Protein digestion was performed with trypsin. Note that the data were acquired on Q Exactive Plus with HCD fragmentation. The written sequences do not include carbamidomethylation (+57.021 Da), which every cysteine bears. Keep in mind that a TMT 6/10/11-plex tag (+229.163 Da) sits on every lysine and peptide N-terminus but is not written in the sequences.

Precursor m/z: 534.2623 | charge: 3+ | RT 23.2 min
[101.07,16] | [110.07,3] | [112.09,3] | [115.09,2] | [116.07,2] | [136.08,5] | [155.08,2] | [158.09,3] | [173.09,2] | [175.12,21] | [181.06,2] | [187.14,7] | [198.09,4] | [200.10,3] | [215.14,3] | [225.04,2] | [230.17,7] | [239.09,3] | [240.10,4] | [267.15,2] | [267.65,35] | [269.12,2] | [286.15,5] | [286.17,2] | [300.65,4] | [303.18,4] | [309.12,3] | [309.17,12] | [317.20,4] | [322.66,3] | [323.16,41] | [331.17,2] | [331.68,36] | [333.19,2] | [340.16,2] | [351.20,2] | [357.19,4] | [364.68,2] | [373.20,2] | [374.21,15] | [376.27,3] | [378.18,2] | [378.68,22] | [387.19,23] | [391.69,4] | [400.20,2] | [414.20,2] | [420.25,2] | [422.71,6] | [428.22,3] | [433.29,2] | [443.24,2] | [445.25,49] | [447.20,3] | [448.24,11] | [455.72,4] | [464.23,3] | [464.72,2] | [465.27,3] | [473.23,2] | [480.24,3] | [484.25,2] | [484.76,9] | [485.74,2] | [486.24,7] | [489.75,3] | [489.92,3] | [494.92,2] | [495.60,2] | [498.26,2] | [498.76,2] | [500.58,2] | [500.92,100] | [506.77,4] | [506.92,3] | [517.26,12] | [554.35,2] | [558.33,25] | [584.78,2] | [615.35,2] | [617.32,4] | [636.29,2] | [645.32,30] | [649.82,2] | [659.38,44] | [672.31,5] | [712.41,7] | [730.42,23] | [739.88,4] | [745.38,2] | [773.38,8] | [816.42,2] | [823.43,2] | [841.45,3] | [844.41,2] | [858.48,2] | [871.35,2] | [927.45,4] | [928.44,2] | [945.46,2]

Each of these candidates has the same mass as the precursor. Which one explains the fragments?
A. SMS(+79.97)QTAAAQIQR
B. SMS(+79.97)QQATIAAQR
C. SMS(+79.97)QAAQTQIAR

It's B: SMS(+79.97)QQATIAAQR.

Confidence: near certain
Assignments:
101.07 immonium Q
112.09 immonium R-NH3
158.09 y1-NH3+
175.12 y1+
230.17 cleaved tag
286.15 y2-NH3+
286.17 int. ATI
303.18 y2+
317.20 b1+
357.19 y3-NH3+
374.21 y3+
420.25 a2+
428.22 y4-NH3+
445.25 y4+
448.24 b2+
517.26 b3-H3PO4+
558.33 y5+
645.32 b4-H3PO4+
659.38 y6+
712.41 y7-H2O+
730.42 y7+
773.38 b5-H3PO4+
841.45 y8-NH3+
844.41 b6-H3PO4+
858.48 y8+
871.35 b5+
945.46 b7-H3PO4+